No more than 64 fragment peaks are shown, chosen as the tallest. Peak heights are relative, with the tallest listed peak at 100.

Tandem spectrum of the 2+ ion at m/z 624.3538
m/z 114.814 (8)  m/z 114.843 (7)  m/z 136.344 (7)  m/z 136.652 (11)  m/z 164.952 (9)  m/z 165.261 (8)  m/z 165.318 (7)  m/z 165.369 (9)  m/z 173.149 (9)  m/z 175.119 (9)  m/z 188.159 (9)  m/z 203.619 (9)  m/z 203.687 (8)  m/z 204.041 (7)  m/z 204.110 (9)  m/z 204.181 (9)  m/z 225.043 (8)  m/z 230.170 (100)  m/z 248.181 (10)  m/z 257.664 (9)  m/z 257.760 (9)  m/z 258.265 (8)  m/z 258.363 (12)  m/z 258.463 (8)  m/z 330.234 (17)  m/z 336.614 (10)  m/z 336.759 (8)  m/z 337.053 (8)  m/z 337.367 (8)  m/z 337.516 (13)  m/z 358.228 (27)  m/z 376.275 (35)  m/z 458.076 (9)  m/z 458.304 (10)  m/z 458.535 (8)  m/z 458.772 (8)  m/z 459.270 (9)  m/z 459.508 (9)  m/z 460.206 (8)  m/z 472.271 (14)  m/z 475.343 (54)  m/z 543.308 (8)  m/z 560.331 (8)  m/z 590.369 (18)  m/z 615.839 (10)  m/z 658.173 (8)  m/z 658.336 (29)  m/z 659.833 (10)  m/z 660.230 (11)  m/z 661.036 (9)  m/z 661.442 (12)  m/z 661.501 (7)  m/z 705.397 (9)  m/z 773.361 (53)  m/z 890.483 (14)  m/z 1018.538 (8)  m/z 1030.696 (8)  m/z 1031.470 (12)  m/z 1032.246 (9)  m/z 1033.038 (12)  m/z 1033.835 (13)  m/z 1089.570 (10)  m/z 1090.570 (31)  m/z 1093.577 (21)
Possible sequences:
1) [TMT6plex]-QNADDVK[TMT6plex], firm, 99%
Calculated monoisotopic mass: 1246.6923 Da; Mass error: +0.6 ppm; Intensity explained: 44%; Bond coverage: 6 of 6; Taxon: Mus musculus; Order taken from the database: none
What each peak is:
| m/z | ion |
|---|---|
| 376.275 | y1+ |
| 475.343 | y2+ |
| 590.369 | y3+ |
| 705.397 | y4+ |
| 890.483 | y6+ |
| 358.228 | b1+ |
| 472.271 | b2+ |
| 543.308 | b3+ |
| 658.336 | b4+ |
| 773.361 | b5+ |
| 330.234 | a1+ |
| 615.839 | prec-NH3++ |
| 230.170 | tag ion |

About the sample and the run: The sample derives from Mus musculus. Recorded for this sample: material: primary lung fibroblasts; tmt channels: control, hypoosmotic, hyperosmotic, low temperature, high temperature (duplicates) mixed in one run. The digestion used trypsin. MS2 spectra: HCD, acquired on Q Exactive.